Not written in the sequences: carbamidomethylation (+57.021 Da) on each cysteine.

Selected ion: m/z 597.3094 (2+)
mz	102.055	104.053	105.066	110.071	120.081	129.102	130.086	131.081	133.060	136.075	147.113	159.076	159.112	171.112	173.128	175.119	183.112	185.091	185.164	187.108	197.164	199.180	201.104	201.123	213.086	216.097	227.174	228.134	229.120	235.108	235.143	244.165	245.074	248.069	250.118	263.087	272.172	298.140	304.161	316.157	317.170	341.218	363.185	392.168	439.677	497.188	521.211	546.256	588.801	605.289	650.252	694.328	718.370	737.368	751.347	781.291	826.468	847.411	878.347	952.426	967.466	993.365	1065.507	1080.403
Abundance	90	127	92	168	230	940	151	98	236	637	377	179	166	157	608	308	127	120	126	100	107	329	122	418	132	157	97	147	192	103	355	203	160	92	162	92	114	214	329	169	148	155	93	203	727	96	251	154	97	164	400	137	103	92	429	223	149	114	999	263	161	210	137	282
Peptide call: KIEMSEISEK [90%]
Chemical formula: C50H88N12O19S | Monoisotopic mass: 1192.6009 Da | Backbone bonds with an ion: 4 of 9 | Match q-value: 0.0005 | Protein match: Protein RETICULATA-RELATED 2, chloroplastic (RER2, Q9C9Z3) | Location: 326-335 | Protein's organism: Arabidopsis thaliana | Residues whose order the peaks leave open: E3-I7, S8-E9
Fragment ions:
147.113: y1 +K
363.185: y3 +SE
952.426: y8
1065.507: y9 +I
129.102: y1-H2O
130.086: y1-NH3
588.801: parent-NH3^2
102.055: imm. E
104.053: imm. M
Likely interfering peptide: ISDPMEEGCR, 2+, precursor 597.25. Ions: y1 175.119, b2 201.123, y3 392.168, y4 521.211, y5 650.252, y6 781.291, y7 878.347, y9 1080.403

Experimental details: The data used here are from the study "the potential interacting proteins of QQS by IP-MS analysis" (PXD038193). The sample under study is from Arabidopsis thaliana. Sample conditions: material: anthers; time: flower stage 12-15; genotype: wild type; extract: anti-FLAG immunoprecipitation. The protease here was trypsin. The mass spectrometer used was LTQ, with HCD as the fragmentation method.